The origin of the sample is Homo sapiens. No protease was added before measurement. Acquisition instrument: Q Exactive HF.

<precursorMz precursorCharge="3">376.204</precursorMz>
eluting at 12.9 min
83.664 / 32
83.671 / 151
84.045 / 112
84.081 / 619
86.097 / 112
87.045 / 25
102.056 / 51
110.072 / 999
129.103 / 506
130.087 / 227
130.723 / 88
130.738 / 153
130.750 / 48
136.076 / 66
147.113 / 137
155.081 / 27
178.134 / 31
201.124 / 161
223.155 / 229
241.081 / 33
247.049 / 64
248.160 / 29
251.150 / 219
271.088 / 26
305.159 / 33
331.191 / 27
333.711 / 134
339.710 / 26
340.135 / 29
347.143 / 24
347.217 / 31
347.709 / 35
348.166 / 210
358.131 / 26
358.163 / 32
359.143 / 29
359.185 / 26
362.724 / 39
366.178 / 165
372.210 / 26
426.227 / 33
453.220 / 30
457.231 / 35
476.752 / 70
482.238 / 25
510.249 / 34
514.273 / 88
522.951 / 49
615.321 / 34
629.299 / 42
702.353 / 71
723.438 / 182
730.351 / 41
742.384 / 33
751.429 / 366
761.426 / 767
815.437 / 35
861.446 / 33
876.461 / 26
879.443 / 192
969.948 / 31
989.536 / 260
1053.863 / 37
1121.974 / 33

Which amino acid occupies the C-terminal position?
K, that is, lysine.

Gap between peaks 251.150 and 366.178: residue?
The step is 115.028; aspartate (D) has residue mass 115.027 and matches it.

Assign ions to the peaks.
immonium H	110.072
y6	761.426
immonium K-NH3	84.081
y1-H2O	129.103
y8	989.536
a2	223.155
y1-NH3	130.087
b2	251.150
b3-H2O	348.166
b3	366.178
y1	147.113
immonium E-H2O	84.045
immonium L/I	86.097
immonium E	102.056
b5 2+	305.159
b7 2+	426.227
y7	876.461
y6-H2O 2+	372.210
b8-NH3 2+	482.238

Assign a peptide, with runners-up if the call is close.
HLDRSKNEK, 0.99

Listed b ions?
b2, b3, b5 and b7.